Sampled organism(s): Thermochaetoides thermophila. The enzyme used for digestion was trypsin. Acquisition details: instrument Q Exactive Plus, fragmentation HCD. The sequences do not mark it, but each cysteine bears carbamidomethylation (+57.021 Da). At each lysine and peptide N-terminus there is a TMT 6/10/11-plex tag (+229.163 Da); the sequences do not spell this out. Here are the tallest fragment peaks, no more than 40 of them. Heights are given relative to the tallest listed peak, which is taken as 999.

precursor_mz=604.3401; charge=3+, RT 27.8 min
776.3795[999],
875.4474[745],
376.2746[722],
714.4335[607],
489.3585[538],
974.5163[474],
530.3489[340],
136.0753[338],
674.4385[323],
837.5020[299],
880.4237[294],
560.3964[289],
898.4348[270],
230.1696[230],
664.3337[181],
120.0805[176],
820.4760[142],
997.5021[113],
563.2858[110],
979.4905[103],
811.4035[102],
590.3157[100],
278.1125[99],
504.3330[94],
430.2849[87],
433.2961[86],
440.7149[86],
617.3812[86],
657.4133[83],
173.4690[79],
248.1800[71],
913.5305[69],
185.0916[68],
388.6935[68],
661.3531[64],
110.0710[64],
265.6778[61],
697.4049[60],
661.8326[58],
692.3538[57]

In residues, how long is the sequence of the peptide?
Number of residues: 12.

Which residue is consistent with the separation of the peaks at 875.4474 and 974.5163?
The spacing of 99.0689 matches valine (V), whose residue mass is 99.0684.

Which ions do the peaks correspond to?
376.2746 (y1) | 489.3585 (y2) | 560.3964 (y3) | 674.4385 (y4) | 837.5020 (y5) | 430.2849 (b2) | 590.3157 (b3) | 661.3531 (b4) | 776.3795 (b5) | 875.4474 (b6) | 974.5163 (b7) | 657.4133 (y4-NH3) | 820.4760 (y5-NH3) | 278.1125 (internal YN) | 136.0753 (Y immonium) | 230.1696 (intact tag)

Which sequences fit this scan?
SICADVVYNAIK
Probability correct: 99%
Alternative assignments: none close

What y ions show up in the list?
y1, y2, y3, y4 and y5.